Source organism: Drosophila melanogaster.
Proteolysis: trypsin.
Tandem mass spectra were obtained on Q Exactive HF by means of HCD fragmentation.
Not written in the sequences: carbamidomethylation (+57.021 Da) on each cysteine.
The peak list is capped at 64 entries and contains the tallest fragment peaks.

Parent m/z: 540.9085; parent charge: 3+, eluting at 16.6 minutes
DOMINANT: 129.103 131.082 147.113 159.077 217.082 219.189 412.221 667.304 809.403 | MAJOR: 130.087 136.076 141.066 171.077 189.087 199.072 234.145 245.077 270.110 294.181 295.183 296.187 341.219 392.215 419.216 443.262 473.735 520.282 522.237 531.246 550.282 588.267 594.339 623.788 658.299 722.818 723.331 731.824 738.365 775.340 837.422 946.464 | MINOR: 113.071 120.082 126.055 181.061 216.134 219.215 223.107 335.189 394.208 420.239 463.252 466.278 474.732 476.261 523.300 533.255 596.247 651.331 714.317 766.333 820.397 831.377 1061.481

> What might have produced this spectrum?
* ASESANDHASTSAGTSK - 99%

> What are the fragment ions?
129.103 (y1-H2O) | 130.087 (y1-NH3) | 131.082 (a2) | 141.066 (b2-H2O) | 147.113 (y1) | 159.077 (b2) | 171.077 (ST-H2O internal) | 189.087 (ST internal) | 199.072 (SE-H2O internal) | 216.134 (y2-H2O) | 217.082 (SE internal) | 234.145 (y2) | 270.110 (b3-H2O) | 335.189 (y3) | 392.215 (y4) | 463.252 (y5) | 473.735 (y10(2+)) | 522.237 (y11-H2O(2+)) | 531.246 (y11(2+)) | 533.255 (y6-NH3) | 550.282 (y6) | 588.267 (y12(2+)) | 623.788 (y13(2+)) | 651.331 (y7) | 658.299 (y14-H2O(2+)) | 667.304 (y14(2+)) | 722.818 (y15-H2O(2+)) | 731.824 (y15(2+)) | 738.365 (y8) | 766.333 (y16-H2O(2+)) | 775.340 (y16(2+)) | 809.403 (y9) | 946.464 (y10) | 1061.481 (y11)

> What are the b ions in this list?
b2.

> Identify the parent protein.
Coronin (coro, A0A0B4KEJ7), residues 516 to 532.

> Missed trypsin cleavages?
It has none.

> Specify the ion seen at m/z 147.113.
The annotation at m/z 147.113 is y1, which stands for the last residue (K), charge 1+.